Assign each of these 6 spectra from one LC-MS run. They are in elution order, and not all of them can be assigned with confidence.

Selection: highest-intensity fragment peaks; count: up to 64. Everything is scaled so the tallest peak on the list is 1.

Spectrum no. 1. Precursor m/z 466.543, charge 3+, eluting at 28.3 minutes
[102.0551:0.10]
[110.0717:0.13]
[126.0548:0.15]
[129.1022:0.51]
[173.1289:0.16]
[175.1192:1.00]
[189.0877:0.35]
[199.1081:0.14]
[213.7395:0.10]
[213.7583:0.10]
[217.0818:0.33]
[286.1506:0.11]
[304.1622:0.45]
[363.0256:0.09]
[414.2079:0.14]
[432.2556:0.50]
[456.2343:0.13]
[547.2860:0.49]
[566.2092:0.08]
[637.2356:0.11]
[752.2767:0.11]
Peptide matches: {"SEVPEADVDKER with an aluminium ion in place of three protons (+23.958 Da) (unlocalised)": "strong, 90%"}
Matched peaks:
[102.0551:0.10] <immonium E>
[110.0717:0.13] <unknown>
[126.0548:0.15] <unknown>
[129.1022:0.51] <unknown>
[173.1289:0.16] <unknown>
[175.1192:1.00] <y1>
[189.0877:0.35] <a2>
[199.1081:0.14] <unknown>
[213.7395:0.10] <unknown>
[213.7583:0.10] <unknown>
[217.0818:0.33] <b2>
[286.1506:0.11] <y2-H2O>
[304.1622:0.45] <y2>
[363.0256:0.09] <unknown>
[414.2079:0.14] <unknown>
[432.2556:0.50] <y3>
[456.2343:0.13] <unknown>
[547.2860:0.49] <y4>
[566.2092:0.08] <b5>
[637.2356:0.11] <b6>
[752.2767:0.11] <b7>

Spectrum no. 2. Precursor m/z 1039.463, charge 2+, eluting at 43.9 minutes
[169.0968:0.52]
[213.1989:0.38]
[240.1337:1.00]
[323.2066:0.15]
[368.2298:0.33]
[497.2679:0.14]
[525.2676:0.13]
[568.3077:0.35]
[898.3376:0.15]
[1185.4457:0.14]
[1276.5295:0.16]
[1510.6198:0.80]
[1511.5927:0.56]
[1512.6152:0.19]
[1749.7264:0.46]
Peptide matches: {"AEKPAAPVESAEPAADATDSE plus a sodium ion in place of a proton (+21.982 Da), site not determined": "weak, 40%"}
Matched peaks:
[169.0968:0.52] <unknown>
[213.1989:0.38] <unknown>
[240.1337:1.00] <internal-PAA>
[323.2066:0.15] <unknown>
[368.2298:0.33] <internal-KPAA>
[497.2679:0.14] <b5>
[525.2676:0.13] <unknown>
[568.3077:0.35] <b6>
[898.3376:0.15] <y9>
[1185.4457:0.14] <y12>
[1276.5295:0.16] <unknown>
[1510.6198:0.80] <y15>
[1511.5927:0.56] <unknown>
[1512.6152:0.19] <unknown>
[1749.7264:0.46] <y18>

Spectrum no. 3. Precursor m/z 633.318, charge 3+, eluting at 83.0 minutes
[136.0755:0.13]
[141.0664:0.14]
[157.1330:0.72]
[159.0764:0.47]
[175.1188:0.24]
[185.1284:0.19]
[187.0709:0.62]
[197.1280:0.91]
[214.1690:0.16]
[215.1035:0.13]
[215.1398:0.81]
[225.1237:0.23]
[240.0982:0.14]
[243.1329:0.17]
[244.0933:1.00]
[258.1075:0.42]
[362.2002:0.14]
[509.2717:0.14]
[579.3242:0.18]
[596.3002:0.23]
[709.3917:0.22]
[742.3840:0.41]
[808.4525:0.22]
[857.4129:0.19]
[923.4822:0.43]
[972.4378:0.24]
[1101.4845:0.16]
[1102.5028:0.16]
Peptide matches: {"ELEQIALQDDYFKER via the M+1 peak": "strong, 90%"}
Mods: none
Bond coverage: 6 of 14
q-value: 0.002
Residues whose order the peaks leave open: E1-L2, E3-Q8, F12-E14
Matched peaks:
[136.0755:0.13] <immonium Y>
[141.0664:0.14] <unknown>
[157.1330:0.72] <unknown>
[159.0764:0.47] <unknown>
[175.1188:0.24] <y1>
[185.1284:0.19] <unknown>
[187.0709:0.62] <unknown>
[197.1280:0.91] <unknown>
[214.1690:0.16] <unknown>
[215.1035:0.13] <unknown>
[215.1398:0.81] <a2>
[225.1237:0.23] <b2-H2O>
[240.0982:0.14] <unknown>
[243.1329:0.17] <b2>
[244.0933:1.00] <unknown>
[258.1075:0.42] <unknown>
[362.2002:0.14] <unknown>
[509.2717:0.14] <unknown>
[579.3242:0.18] <y4>
[596.3002:0.23] <unknown>
[709.3917:0.22] <unknown>
[742.3840:0.41] <y5>
[808.4525:0.22] <unknown>
[857.4129:0.19] <y6>
[923.4822:0.43] <unknown>
[972.4378:0.24] <y7>
[1101.4845:0.16] <unknown>
[1102.5028:0.16] <unknown>

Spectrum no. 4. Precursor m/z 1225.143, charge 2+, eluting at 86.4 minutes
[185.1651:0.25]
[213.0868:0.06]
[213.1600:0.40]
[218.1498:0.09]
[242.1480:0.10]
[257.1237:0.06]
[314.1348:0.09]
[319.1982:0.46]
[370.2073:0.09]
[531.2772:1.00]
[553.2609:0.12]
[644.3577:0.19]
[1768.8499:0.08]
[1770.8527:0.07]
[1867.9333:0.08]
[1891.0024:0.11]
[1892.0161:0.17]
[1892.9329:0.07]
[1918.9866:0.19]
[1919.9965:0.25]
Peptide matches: {"IVIQQVEAEQTTSSGLVIPDTAK + a sodium ion in place of a proton (+21.982 Da) (site open)": "weak, 40%"}
Matched peaks:
[185.1651:0.25] <a2>
[213.0868:0.06] <internal-PD>
[213.1600:0.40] <b2>
[218.1498:0.09] <y2>
[242.1480:0.10] <internal-IQ>
[257.1237:0.06] <internal-QQ>
[314.1348:0.09] <internal-PDT>
[319.1982:0.46] <y3>
[370.2073:0.09] <internal-IQQ>
[531.2772:1.00] <y5>
[553.2609:0.12] <unknown>
[644.3577:0.19] <y6>
[1768.8499:0.08] <y17>
[1770.8527:0.07] <unknown>
[1867.9333:0.08] <y18>
[1891.0024:0.11] <a18>
[1892.0161:0.17] <a18 13C>
[1892.9329:0.07] <unknown>
[1918.9866:0.19] <b18>
[1919.9965:0.25] <b18 13C>

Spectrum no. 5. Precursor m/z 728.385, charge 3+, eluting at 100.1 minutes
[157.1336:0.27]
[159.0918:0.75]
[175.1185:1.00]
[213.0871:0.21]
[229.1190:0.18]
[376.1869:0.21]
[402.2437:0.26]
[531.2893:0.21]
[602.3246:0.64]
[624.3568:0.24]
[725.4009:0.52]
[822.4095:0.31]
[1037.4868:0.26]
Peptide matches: {"IDFILGSHAFADAVTGAAIHR via the M+1 peak": "strong, 90%"}
Mods: none
Bond coverage: 5 of 20
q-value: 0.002
Residues whose order the peaks leave open: I1-D2, I4-V14, G16-H20
Matched peaks:
[157.1336:0.27] <unknown>
[159.0918:0.75] <unknown>
[175.1185:1.00] <y1>
[213.0871:0.21] <unknown>
[229.1190:0.18] <b2>
[376.1869:0.21] <b3>
[402.2437:0.26] <unknown>
[531.2893:0.21] <unknown>
[602.3246:0.64] <unknown>
[624.3568:0.24] <y6>
[725.4009:0.52] <y7>
[822.4095:0.31] <unknown>
[1037.4868:0.26] <unknown>

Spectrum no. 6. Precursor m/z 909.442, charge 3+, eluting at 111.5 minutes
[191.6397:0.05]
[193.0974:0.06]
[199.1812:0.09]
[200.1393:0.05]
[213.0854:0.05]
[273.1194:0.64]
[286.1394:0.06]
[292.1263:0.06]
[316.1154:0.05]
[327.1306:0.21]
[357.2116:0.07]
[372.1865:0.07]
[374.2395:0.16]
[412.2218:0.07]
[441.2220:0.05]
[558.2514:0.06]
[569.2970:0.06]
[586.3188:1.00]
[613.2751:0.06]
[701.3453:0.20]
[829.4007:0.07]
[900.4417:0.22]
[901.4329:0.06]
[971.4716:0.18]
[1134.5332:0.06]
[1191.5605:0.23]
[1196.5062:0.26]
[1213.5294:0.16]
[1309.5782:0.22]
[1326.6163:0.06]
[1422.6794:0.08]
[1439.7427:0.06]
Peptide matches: no reliable match

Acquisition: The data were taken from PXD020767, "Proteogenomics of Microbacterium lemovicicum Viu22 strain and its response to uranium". The sample was sourced from Microbacterium sp. LEw-1055. Experimental condition: strain: Viu22. The digesting enzyme was trypsin. For these measurements the instrument was Q Exactive HF.